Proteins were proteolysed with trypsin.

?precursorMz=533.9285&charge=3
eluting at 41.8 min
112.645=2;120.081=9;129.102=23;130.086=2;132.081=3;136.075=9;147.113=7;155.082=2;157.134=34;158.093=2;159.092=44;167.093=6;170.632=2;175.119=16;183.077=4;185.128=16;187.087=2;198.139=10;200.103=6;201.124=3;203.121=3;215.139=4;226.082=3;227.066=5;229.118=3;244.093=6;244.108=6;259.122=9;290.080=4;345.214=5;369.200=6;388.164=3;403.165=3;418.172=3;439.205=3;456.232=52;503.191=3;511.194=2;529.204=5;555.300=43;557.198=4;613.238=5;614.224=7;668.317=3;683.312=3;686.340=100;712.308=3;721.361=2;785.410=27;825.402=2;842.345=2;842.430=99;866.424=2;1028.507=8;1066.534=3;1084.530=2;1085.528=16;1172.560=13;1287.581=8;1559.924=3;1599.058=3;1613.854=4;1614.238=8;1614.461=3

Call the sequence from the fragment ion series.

In neutral form, the 3+ precursor at m/z 533.9285 has a mass of 1598.764 Da.

y ladder as read from the C-terminus, with water plus a proton (19.018) as the base:
y1 175.119: +156.101 = R
y2 369.200: +194.081 = H(+57.02)
y3 456.232: +87.032 = S
y4 555.300: +99.068 = V
y5 686.340: +131.040 = M
y6 785.410: +99.070 = V
y7 842.430: +57.020 = G
y8 1028.507: +186.077 = W
y9 1085.528: +57.021 = G
y10 1172.560: +87.032 = S
y11 1287.581: +115.021 = D
Remaining mass between the last y ion and MH+: 312.19 = a mass that would fit R + R

Combined: (312.19 Da)DSGWGVMVSH[+57.0215]R. These steps give only the mass of each gap.

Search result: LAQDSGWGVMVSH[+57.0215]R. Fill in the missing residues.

312.19 Da is LAQ, whose residues add up to 312.180.
Peptide mass: 1598.762 Da (calculated).

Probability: 90%
Annotation:
| m/z | ion |
|---|---|
| 157.13 | a2 |
| 158.09 | y1-NH3 |
| 159.09 | Imm-W |
| 175.12 | y1 |
| 185.13 | b2 |
| 200.10 | int AQ |
| 244.09 | int QD |
| 244.11 | int GW |
| 369.20 | y2 |
| 388.16 | int SGWG |
| 439.21 | y3-NH3 |
| 456.23 | y3 |
| 555.30 | y4 |
| 686.34 | y5 |
| 785.41 | y6 |
| 825.40 | y7-NH3 |
| 842.43 | y7 |
| 1028.51 | y8 |
| 1085.53 | y9 |
| 1172.56 | y10 |
| 1287.58 | y11 |